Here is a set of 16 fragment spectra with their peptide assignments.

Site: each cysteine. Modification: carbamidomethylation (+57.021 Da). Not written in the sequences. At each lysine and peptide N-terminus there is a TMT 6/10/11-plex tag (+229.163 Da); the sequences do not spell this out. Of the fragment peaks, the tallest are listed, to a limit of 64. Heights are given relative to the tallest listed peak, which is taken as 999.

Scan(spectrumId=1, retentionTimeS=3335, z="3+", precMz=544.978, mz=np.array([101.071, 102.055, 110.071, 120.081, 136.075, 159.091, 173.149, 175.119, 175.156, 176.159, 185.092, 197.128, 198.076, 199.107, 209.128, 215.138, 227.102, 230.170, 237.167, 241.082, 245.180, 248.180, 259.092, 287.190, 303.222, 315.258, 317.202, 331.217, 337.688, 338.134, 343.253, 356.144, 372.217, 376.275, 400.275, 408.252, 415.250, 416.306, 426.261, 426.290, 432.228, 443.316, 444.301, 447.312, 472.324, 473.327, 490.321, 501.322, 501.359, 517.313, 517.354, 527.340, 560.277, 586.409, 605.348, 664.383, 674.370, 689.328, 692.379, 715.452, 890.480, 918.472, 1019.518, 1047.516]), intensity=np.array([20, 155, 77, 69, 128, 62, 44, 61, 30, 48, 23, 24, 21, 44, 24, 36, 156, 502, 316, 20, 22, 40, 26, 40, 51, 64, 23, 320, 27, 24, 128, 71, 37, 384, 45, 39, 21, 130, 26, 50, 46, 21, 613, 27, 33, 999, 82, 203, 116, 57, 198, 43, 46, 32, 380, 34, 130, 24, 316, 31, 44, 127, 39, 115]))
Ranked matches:
#1 IFDSPEELPK | 99%
Precursor neutral mass: 1631.912 Da
Fragment annotation: y1 (376.28) | y2 (473.33) | y2(2+) (237.17) | y3 (586.41) | y4 (715.45) | b1 (343.25) | b2 (490.32) | b3 (605.35) | b4 (692.38) | b6 (918.47) | b7 (1047.52) | b4-H2O (674.37) | a1 (315.26) | a4 (664.38) | a6 (890.48) | a7 (1019.52) | int. SP (185.09) | int. PE-CO (199.11) | int. PE (227.10) | int. EE-H2O (241.08) | int. EE (259.09) | int. PEE-H2O (338.13) | int. PEE (356.14) | immonium E (102.06) | immonium F (120.08) | tag ion (230.17)

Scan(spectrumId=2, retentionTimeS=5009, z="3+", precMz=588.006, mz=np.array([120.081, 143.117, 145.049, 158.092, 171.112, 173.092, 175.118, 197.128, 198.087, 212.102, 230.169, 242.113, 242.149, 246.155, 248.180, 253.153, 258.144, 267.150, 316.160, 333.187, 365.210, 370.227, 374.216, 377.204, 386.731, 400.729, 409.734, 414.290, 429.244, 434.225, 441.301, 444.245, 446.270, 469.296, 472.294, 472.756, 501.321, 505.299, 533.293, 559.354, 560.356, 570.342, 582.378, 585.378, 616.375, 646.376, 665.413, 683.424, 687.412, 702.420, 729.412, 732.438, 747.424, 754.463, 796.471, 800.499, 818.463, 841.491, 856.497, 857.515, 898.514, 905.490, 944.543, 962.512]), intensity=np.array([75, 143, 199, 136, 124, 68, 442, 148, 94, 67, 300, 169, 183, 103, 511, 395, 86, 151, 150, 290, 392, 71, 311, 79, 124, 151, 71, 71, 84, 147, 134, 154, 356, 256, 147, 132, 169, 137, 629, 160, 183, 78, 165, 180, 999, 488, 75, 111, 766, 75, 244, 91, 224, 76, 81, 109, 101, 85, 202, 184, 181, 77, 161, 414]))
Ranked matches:
#1 M[Oxidation]GVITASGLAGLLSAR | 99%
Precursor neutral mass: 1760.996 Da
Fragment annotation: y1 (175.12) | y2 (246.16) | y3 (333.19) | y4 (446.27) | y5 (559.35) | y6 (616.38) | y7 (687.41) | y8 (800.50) | y9 (857.52) | y10 (944.54) | b1 (377.20) | b2 (434.23) | b3 (533.29) | b4 (646.38) | b5 (747.42) | b6 (818.46) | b7 (905.49) | b8 (962.51) | y1-NH3 (158.09) | y3-NH3 (316.16) | y4-NH3 (429.24) | b2-CH4SO (370.23) | b3-CH4SO (469.30) | b4-CH4SO (582.38) | b5-CH4SO (683.42) | b5-H2O (729.41) | b6-CH4SO (754.46) | b7-CH4SO (841.49) | b8-CH4SO (898.51) | a3 (505.30) | int. GL-CO (143.12) | int. GL (171.11) | int. TA (173.09) | int. GLA (242.15) | int. SGL (258.14) | tag ion (230.17)

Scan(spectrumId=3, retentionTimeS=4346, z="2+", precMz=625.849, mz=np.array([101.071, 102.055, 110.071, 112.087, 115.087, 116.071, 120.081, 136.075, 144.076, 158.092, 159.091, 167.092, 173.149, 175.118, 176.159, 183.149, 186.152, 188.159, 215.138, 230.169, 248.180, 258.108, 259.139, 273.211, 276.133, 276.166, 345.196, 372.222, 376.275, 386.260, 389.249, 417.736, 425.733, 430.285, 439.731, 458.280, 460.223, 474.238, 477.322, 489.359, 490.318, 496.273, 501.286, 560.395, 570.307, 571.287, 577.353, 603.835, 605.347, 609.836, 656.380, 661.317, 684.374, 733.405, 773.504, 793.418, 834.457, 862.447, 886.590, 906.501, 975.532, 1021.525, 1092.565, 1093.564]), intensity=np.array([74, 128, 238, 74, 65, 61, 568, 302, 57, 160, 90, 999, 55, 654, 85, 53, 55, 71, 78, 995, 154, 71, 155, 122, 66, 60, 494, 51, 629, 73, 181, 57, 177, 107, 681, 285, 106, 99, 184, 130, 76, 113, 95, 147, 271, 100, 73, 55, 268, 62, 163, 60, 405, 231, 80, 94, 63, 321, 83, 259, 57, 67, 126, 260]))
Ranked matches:
#1 DLFQELTR | 99%
Precursor neutral mass: 1249.683 Da
Fragment annotation: y1 (175.12) | y2 (276.17) | y3 (389.25) | y6 (793.42) | y7 (906.50) | b1 (345.20) | b2 (458.28) | b3 (605.35) | b4 (733.41) | b5 (862.45) | b6 (975.53) | y1-NH3 (158.09) | y2-NH3 (259.14) | y3-NH3 (372.22) | a2 (430.29) | a3 (577.35) | a5 (834.46) | immonium Q (101.07) | immonium E (102.06) | immonium R-NH3 (112.09) | immonium F (120.08) | tag ion (230.17)

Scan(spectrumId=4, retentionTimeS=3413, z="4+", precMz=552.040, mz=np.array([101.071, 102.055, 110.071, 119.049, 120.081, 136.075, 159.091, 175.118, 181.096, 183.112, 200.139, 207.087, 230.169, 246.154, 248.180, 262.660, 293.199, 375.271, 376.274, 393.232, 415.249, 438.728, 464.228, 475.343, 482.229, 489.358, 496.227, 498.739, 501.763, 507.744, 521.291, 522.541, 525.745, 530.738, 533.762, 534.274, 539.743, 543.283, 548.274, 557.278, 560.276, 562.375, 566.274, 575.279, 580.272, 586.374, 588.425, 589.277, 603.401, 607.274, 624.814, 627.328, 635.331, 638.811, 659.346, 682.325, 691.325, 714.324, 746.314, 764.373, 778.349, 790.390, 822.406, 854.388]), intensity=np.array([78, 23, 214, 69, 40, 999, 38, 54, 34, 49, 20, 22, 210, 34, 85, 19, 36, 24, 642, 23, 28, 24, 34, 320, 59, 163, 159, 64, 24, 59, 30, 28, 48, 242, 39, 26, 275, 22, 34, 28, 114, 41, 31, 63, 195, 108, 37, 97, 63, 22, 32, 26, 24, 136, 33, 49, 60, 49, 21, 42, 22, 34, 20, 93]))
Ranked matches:
#1 AM[Oxidation]NEYHSVVYYQVK | 99%
Precursor neutral mass: 2204.131 Da
Fragment annotation: y1 (376.27) | y2 (475.34) | y3 (603.40) | b4 (691.33) | b5 (854.39) | b6(2+) (496.23) | b7(2+) (539.74) | b8(2+) (589.28) | b9(2+) (638.81) | y3-NH3 (586.37) | b4-CH4SO (627.33) | b5-CH4SO (790.39) | b7-H2O(2+) (530.74) | b8-H2O(2+) (580.27) | immonium Q (101.07) | immonium E (102.06) | immonium H (110.07) | immonium Y (136.08) | tag ion (230.17)

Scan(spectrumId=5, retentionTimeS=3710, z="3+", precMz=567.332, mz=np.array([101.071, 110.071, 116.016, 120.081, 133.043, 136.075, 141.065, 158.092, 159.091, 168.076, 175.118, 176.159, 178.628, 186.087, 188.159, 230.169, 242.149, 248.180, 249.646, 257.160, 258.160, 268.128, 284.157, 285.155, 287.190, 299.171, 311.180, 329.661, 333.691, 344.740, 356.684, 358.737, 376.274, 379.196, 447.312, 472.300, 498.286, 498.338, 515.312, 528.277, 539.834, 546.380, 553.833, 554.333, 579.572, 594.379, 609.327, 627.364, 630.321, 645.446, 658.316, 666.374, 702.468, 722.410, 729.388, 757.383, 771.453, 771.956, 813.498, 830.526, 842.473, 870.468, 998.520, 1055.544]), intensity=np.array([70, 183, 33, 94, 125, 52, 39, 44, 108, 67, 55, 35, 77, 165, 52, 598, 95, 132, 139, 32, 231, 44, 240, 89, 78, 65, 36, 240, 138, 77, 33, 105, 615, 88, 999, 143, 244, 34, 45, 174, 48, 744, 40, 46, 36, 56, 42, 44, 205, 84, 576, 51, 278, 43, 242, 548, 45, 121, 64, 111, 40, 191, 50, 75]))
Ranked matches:
#1 GPNCVIQGVVAK | 99%
Precursor neutral mass: 1698.974 Da
Fragment annotation: y1 (376.27) | y2 (447.31) | y3 (546.38) | y4 (645.45) | y5 (702.47) | y6 (830.53) | b1 (287.19) | b3 (498.29) | b4 (658.32) | b5 (757.38) | b6 (870.47) | b7 (998.52) | b8 (1055.54) | y6-NH3 (813.50) | a4 (630.32) | a5 (729.39) | a6 (842.47) | int. QG-CO (158.09) | int. QG (186.09) | int. IQ (242.15) | int. QGV (285.16) | int. IQG (299.17) | immonium Q (101.07) | immonium C(cam) (133.04) | tag ion (230.17)

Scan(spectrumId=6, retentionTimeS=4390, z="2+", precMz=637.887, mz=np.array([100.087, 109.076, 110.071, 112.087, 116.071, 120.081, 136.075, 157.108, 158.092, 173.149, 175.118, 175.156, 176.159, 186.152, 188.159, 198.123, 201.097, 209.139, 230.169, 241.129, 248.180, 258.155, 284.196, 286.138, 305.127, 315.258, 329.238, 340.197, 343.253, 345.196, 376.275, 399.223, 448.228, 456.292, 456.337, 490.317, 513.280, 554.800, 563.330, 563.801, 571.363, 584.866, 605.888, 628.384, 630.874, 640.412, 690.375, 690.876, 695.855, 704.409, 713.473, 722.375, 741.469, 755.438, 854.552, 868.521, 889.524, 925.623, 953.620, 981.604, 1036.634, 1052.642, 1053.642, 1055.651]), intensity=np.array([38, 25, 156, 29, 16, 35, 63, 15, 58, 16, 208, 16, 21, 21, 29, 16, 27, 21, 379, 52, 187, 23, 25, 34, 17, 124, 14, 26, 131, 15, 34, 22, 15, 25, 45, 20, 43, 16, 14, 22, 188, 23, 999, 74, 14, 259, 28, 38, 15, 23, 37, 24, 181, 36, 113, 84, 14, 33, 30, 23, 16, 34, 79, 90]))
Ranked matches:
#1 IIDGLLVM[Oxidation]R | 99%
Precursor neutral mass: 1273.759 Da
Fragment annotation: y1 (175.12) | y6 (704.41) | b1 (343.25) | b2 (456.34) | b3 (571.36) | b4 (628.38) | b5 (741.47) | b6 (854.55) | b7 (953.62) | y1-H2O (157.11) | y1-NH3 (158.09) | y2-CH4SO (258.16) | y2-NH3 (305.13) | y6-CH4SO (640.41) | y7-CH4SO (755.44) | y8-CH4SO (868.52) | a1 (315.26) | a5 (713.47) | a7 (925.62) | precursor-CH4SO(2+) (605.89) | int. GLL (284.20) | int. IDG (286.14) | int. IDGL (399.22) | immonium R-NH3 (112.09) | tag ion (230.17)

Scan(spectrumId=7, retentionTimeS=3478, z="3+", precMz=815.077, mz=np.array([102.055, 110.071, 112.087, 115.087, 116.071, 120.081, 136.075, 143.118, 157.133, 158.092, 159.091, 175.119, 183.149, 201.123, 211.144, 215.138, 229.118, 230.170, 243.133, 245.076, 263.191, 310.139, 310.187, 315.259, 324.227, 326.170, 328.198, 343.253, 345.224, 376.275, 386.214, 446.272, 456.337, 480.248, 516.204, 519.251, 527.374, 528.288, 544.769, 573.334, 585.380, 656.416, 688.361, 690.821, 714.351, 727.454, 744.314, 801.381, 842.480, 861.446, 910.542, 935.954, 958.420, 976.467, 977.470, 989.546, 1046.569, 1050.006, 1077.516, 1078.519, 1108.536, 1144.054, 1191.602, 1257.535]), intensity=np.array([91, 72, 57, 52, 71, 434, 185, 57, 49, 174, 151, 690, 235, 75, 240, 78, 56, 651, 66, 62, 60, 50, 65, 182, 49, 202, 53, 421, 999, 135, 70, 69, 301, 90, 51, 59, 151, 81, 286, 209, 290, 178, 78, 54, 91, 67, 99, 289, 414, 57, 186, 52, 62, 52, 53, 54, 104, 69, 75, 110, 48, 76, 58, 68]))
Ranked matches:
#1 LLAEADFGPPDERDDLDGLR | 99%
Precursor neutral mass: 2442.209 Da
Fragment annotation: y1 (175.12) | y3 (345.22) | y5 (573.33) | y6 (688.36) | y8(2+) (480.25) | y9(2+) (544.77) | y14(2+) (801.38) | b1 (343.25) | b2 (456.34) | b3 (527.37) | b4 (656.42) | b5 (727.45) | b6 (842.48) | b7 (989.55) | b8 (1046.57) | b15(2+) (935.95) | b17(2+) (1050.01) | b18(2+) (1078.52) | y1-NH3 (158.09) | y3-NH3 (328.20) | y12-NH3(2+) (690.82) | a1 (315.26) | int. DL-CO (201.12) | int. DL (229.12) | int. DE (245.08) | int. PPD (310.14) | int. DERD (516.20) | immonium E (102.06) | immonium R-NH3 (112.09) | immonium F (120.08) | tag ion (230.17)

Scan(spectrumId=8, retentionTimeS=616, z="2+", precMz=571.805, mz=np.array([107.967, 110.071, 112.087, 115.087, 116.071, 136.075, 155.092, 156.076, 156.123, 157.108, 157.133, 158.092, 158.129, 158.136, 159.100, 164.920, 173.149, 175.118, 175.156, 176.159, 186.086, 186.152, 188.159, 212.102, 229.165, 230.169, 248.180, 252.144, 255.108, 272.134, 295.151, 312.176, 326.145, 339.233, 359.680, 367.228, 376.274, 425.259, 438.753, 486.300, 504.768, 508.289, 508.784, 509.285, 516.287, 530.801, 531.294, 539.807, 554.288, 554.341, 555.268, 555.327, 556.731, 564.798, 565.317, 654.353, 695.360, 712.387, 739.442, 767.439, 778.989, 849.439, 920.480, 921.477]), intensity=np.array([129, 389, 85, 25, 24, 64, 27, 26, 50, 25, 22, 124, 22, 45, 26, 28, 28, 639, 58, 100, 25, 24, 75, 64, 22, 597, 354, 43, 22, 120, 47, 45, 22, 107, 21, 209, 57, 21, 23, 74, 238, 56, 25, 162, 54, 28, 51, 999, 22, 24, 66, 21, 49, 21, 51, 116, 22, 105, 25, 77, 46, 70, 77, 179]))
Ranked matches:
#1 HFGM[Oxidation]LHR | 95%
Precursor neutral mass: 1141.595 Da
Fragment annotation: y1 (175.12) | y2 (312.18) | y3 (425.26) | b1 (367.23) | b4(2+) (359.68) | y1-H2O (157.11) | y1-NH3 (158.09) | y2-NH3 (295.15) | y4-H2O (554.29) | y4-NH3 (555.27) | y5-CH4SO (565.32) | y6-CH4SO (712.39) | b4-CH4SO (654.35) | b5-CH4SO (767.44) | a1 (339.23) | a2 (486.30) | precursor-CH4SO(2+) (539.81) | immonium H (110.07) | immonium R-NH3 (112.09) | tag ion (230.17)

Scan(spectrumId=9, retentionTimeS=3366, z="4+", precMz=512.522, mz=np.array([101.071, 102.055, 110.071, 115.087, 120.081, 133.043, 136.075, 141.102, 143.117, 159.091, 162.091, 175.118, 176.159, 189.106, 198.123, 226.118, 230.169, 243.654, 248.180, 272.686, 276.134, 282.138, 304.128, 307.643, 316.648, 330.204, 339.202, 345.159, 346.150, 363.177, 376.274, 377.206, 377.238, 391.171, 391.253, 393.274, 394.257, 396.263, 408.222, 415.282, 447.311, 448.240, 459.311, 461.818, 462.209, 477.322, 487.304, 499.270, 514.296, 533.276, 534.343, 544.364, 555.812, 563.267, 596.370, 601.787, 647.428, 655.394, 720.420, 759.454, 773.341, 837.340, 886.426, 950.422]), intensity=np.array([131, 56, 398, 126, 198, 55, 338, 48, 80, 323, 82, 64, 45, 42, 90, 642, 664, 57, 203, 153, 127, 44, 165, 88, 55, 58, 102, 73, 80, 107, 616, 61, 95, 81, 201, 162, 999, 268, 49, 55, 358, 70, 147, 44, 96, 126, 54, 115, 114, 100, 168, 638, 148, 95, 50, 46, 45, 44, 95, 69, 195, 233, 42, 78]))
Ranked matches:
#1 M[Oxidation]ADCGGLPQISQPAK | 99%
Precursor neutral mass: 2046.059 Da
Fragment annotation: y1 (376.27) | y2 (447.31) | y3 (544.36) | y3(2+) (272.69) | y5 (759.45) | b1 (377.21) | b2 (448.24) | b3 (563.27) | b6 (837.34) | b7 (950.42) | y4-NH3 (655.39) | b3-CH4SO (499.27) | b6-CH4SO (773.34) | b7-CH4SO (886.43) | int. LPQ (339.20) | immonium Q (101.07) | immonium C(cam) (133.04) | tag ion (230.17)

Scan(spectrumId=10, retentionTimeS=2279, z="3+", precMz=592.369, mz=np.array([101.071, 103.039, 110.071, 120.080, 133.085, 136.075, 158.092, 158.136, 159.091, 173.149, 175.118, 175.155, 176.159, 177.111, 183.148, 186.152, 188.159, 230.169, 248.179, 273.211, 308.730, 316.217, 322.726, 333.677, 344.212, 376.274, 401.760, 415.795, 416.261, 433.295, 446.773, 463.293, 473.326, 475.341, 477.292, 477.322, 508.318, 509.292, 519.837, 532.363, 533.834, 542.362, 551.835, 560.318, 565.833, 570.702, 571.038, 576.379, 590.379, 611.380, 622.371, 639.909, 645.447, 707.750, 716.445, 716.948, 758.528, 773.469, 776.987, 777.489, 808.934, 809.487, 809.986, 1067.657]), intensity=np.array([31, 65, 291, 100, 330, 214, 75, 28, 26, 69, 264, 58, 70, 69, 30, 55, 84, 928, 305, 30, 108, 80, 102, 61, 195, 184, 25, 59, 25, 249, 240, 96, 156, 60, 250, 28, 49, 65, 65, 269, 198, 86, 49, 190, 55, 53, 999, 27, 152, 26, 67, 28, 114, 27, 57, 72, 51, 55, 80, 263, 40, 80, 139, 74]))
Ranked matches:
#1 GKPM[Oxidation]ELIVGK | 90%
Precursor neutral mass: 1774.085 Da
Fragment annotation: y1 (376.27) | y2 (433.30) | y3 (532.36) | y4 (645.45) | y5 (758.53) | b2(2+) (322.73) | b5(2+) (509.29) | b6(2+) (565.83) | b7(2+) (622.37) | y8-CH4SO (1067.66) | precursor-CH4SO(3+) (571.04) | tag ion (230.17)

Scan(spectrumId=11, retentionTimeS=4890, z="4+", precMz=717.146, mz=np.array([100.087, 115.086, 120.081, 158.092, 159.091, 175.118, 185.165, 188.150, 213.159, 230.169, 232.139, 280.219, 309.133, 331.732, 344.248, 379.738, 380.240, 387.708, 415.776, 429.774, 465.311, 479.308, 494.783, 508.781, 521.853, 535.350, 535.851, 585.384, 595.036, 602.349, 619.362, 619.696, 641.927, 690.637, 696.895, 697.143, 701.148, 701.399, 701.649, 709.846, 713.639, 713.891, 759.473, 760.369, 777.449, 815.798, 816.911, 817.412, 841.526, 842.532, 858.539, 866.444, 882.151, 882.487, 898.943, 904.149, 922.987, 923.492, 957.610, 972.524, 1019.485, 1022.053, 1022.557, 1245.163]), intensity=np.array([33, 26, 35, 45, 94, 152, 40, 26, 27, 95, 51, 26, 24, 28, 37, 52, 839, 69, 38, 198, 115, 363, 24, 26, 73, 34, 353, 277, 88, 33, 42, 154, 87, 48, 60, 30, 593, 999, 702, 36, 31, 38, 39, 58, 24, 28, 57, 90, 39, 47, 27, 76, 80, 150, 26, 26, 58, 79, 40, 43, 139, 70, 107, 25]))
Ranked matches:
#1 KGDVVIVLTGWRPGSGFTNTM[Oxidation]R | 90%
Precursor neutral mass: 2864.555 Da
Fragment annotation: y1 (175.12) | b3 (759.47) | b3(2+) (380.24) | b4 (858.54) | b4(2+) (429.77) | b5 (957.61) | b5(2+) (479.31) | b6(2+) (535.85) | b7(2+) (585.38) | b8(2+) (641.93) | b12(3+) (595.04) | y1-NH3 (158.09) | y10-CH4SO (1019.49) | precursor-CH4SO(4+) (701.15) | immonium F (120.08) | immonium W (159.09) | tag ion (230.17) | precursor-CH4SO(4+) M+1 (701.40) | precursor-CH4SO(4+) M+2 (701.65)

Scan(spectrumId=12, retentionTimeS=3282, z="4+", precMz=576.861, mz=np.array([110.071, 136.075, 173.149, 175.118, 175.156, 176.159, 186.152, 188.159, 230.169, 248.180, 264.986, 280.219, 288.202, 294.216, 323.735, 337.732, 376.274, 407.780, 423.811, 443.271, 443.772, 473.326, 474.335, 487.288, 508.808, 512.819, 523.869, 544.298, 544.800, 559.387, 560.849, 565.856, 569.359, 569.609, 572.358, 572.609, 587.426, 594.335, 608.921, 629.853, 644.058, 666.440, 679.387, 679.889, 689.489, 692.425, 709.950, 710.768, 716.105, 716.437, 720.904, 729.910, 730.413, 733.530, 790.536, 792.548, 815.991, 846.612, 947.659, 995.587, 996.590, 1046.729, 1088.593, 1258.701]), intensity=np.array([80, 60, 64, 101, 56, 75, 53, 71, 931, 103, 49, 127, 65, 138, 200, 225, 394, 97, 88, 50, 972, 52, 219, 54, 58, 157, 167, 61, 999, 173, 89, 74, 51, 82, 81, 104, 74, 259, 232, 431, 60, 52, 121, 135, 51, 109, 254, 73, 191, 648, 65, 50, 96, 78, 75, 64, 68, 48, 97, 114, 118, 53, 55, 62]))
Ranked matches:
#1 KSPDSDVAVTLKK | 99%
Precursor neutral mass: 2303.415 Da
Fragment annotation: y1 (376.27) | y2 (733.53) | y3 (846.61) | y3(2+) (423.81) | y4 (947.66) | y4(2+) (474.34) | y5 (1046.73) | y5(2+) (523.87) | y6(2+) (559.39) | y7(2+) (608.92) | y8(2+) (666.44) | y9(2+) (709.95) | y11(2+) (815.99) | b1 (587.43) | b1(2+) (294.22) | b2(2+) (337.73) | b4(2+) (443.77) | b5(2+) (487.29) | b6 (1088.59) | b6(2+) (544.80) | b7(2+) (594.34) | b8 (1258.70) | b8(2+) (629.85) | b9(2+) (679.39) | b10(2+) (729.91) | b10-H2O(2+) (720.90) | precursor-H2O(4+) (572.36) | precursor-NH3(4+) (572.61) | tag ion (230.17) | b9(2+) M+1 (679.89)

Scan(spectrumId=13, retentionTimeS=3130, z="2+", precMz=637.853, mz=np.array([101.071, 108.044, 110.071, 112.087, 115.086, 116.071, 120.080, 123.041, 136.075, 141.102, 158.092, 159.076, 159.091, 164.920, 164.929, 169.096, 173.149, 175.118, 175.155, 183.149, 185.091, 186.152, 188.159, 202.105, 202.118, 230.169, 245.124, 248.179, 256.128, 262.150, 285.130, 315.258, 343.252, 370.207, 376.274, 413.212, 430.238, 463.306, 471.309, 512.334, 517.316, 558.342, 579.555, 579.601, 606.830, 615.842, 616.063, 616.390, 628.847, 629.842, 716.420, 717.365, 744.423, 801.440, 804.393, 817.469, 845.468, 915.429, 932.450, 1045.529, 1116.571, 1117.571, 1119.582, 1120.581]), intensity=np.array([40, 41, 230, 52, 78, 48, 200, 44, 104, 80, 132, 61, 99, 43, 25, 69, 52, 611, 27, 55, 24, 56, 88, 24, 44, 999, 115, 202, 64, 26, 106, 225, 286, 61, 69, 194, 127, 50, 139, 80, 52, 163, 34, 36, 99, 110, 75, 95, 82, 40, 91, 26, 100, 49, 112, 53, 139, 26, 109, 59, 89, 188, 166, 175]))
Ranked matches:
#1 LQSWTPASR | 99%
Precursor neutral mass: 1273.691 Da
Fragment annotation: y1 (175.12) | y2 (262.15) | y4 (430.24) | y6 (717.37) | y7 (804.39) | y8 (932.45) | b1 (343.25) | b2 (471.31) | b3 (558.34) | b4 (744.42) | b5 (845.47) | y1-NH3 (158.09) | y2-NH3 (245.12) | y4-NH3 (413.21) | y8-NH3 (915.43) | a1 (315.26) | a4 (716.42) | a5 (817.47) | precursor-H2O(2+) (628.85) | int. PAS (256.13) | immonium Q (101.07) | immonium R-NH3 (112.09) | immonium W (159.09) | tag ion (230.17)

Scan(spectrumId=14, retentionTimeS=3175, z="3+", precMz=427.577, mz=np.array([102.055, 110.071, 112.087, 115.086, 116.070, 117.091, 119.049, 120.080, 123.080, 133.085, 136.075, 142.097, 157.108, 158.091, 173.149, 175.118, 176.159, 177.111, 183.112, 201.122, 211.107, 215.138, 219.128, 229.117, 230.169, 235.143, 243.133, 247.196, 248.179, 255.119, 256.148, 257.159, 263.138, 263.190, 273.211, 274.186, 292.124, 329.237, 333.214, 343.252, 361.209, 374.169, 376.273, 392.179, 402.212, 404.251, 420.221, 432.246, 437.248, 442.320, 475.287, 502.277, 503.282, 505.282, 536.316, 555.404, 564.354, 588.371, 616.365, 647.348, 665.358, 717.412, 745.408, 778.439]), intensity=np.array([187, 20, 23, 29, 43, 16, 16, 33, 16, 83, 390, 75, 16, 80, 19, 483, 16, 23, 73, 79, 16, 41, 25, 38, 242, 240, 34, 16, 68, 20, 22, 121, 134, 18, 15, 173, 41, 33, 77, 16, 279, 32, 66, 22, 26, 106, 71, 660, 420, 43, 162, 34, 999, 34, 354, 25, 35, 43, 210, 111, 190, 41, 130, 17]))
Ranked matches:
#1 MAALEVYVR | 99%
Precursor neutral mass: 1279.709 Da
Fragment annotation: y1 (175.12) | y2 (274.19) | y3 (437.25) | y3(2+) (219.13) | y4 (536.32) | y5 (665.36) | y6 (778.44) | b1 (361.21) | b2 (432.25) | b3 (503.28) | b4 (616.37) | b5 (745.41) | y1-H2O (157.11) | y1-NH3 (158.09) | y2-NH3 (257.16) | y3-NH3 (420.22) | y5-H2O (647.35) | a1 (333.21) | a2 (404.25) | a3 (475.29) | a4 (588.37) | a5 (717.41) | int. EV-CO (201.12) | int. EV-H2O (211.11) | int. LE-CO (215.14) | int. EV (229.12) | int. VY-CO (235.14) | int. LE (243.13) | int. VY (263.14) | int. EVY-H2O (374.17) | int. EVY (392.18) | immonium E (102.06) | immonium R-NH3 (112.09) | immonium Y (136.08) | tag ion (230.17)

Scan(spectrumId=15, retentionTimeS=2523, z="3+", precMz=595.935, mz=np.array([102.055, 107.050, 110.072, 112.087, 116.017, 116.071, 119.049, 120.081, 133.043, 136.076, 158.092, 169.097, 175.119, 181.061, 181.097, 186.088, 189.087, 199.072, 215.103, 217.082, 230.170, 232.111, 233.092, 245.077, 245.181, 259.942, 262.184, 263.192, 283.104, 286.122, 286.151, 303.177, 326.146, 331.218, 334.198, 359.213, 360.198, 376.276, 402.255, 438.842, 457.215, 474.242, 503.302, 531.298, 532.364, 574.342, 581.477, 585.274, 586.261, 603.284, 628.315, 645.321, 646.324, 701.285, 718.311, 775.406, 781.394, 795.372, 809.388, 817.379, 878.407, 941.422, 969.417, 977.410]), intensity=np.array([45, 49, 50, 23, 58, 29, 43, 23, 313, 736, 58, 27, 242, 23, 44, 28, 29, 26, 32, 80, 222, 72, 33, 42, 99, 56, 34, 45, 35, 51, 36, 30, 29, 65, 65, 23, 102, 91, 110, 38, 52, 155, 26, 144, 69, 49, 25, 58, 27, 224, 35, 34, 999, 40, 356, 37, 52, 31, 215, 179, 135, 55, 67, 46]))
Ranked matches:
#1 TAEDYCVDENGQR | 99%
Precursor neutral mass: 1784.783 Da
Fragment annotation: y1 (175.12) | y2 (303.18) | y3 (360.20) | y4 (474.24) | y5 (603.28) | y6 (718.31) | y7 (817.38) | y8 (977.41) | b1 (331.22) | b2 (402.26) | b3 (531.30) | b4 (646.32) | b5 (809.39) | b6 (969.42) | y1-NH3 (158.09) | y2-NH3 (286.15) | y4-NH3 (457.22) | y5-H2O (585.27) | y5-NH3 (586.26) | y6-NH3 (701.29) | b4-H2O (628.32) | a3 (503.30) | a5 (781.39) | a6 (941.42) | int. GQ (186.09) | int. VD (215.10) | int. ED-CO (217.08) | int. ED (245.08) | immonium E (102.06) | immonium R-NH3 (112.09) | immonium C(cam) (133.04) | immonium Y (136.08) | tag ion (230.17)

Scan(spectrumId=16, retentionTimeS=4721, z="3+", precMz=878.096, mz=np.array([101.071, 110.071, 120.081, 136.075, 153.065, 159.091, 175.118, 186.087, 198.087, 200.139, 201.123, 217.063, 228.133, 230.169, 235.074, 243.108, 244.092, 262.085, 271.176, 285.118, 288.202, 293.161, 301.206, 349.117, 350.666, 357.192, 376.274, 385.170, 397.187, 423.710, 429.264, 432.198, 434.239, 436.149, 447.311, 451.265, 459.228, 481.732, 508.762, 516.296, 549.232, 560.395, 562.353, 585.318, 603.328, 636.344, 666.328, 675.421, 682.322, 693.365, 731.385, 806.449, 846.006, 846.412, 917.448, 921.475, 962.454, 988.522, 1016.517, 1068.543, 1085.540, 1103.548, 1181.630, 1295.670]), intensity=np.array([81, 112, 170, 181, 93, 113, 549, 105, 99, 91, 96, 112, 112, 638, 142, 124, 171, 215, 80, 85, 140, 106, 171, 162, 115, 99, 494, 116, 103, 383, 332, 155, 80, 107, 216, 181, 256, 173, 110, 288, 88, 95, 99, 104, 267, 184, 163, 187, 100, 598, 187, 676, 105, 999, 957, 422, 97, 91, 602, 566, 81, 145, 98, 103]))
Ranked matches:
#1 AQSSQDAVSSM[Oxidation]NLFDLGGQYLR | 99%
Precursor neutral mass: 2631.266 Da
Fragment annotation: y1 (175.12) | y2 (288.20) | y3 (451.27) | y5 (636.34) | y6 (693.37) | y7 (806.45) | y8 (921.48) | y9 (1068.54) | y10 (1181.63) | y11 (1295.67) | b1 (301.21) | b2 (429.26) | b3 (516.30) | b4 (603.33) | b5 (731.39) | b6 (846.41) | b7 (917.45) | b8 (1016.52) | b9 (1103.55) | y2-NH3 (271.18) | y3-NH3 (434.24) | b4-H2O (585.32) | b9-H2O (1085.54) | a8 (988.52) | int. GQ (186.09) | int. NL-CO (200.14) | int. SM[Oxidation]-H2O (217.06) | int. NL (228.13) | int. SM[Oxidation] (235.07) | int. GGQ (243.11) | int. QD (244.09) | int. M[Oxidation]N (262.09) | int. SM[Oxidation]N (349.12) | int. SSM[Oxidation]N (436.15) | immonium Q (101.07) | immonium F (120.08) | immonium Y (136.08) | tag ion (230.17)

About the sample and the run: Taxon: Mus musculus. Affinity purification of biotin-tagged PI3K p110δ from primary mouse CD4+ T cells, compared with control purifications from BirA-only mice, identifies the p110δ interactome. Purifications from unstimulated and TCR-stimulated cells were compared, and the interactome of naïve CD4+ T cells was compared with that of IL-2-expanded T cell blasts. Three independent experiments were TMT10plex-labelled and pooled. Sample conditions: material: CD4+ T cell blasts; extract: streptavidin affinity purification; mixed: p110δ-AviTag vs control pull-down, unstimulated vs TCR-stimulated. Protein cleavage by trypsin. Mass spectrometer: Q Exactive Plus. Fragmentation method: HCD.